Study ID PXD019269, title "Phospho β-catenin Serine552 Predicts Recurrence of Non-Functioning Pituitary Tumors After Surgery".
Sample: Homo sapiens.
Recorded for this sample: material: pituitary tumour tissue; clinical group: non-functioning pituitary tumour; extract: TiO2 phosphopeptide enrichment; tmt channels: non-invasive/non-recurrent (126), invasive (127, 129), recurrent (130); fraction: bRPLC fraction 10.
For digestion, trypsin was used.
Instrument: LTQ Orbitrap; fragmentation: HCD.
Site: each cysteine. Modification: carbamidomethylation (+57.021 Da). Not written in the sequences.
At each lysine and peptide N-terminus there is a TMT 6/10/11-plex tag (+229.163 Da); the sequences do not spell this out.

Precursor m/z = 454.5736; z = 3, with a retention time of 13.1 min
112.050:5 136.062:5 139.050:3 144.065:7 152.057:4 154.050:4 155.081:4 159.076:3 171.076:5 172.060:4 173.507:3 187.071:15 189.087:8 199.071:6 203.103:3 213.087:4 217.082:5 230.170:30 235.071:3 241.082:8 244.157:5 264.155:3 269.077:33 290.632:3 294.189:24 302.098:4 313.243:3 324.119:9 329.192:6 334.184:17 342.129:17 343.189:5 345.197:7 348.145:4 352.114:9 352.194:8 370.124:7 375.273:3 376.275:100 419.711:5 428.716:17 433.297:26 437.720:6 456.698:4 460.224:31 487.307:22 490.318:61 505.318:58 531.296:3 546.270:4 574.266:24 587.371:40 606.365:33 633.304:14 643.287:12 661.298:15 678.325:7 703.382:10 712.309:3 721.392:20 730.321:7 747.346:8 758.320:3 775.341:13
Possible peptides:
#1 DDNSNPGGK | almost certain
PTMs: only the fixed ones; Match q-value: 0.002; Order taken from the database: none
Assigned peaks: 376.275 (y1 +K), 433.297 (y2 +G), 490.318 (y3 +G), 587.371 (y4 +P), 294.189 (y4++), 345.197 (b1 +D), 460.224 (b2 +D), 574.266 (b3 +N), 661.298 (b4 +S), 775.341 (b5 +N), 643.287 (b4-H2O), 758.320 (b5-NH3), 546.270 (a3), 633.304 (a4), 747.346 (a5), 155.081 (internal PG), 230.170 (whole tag)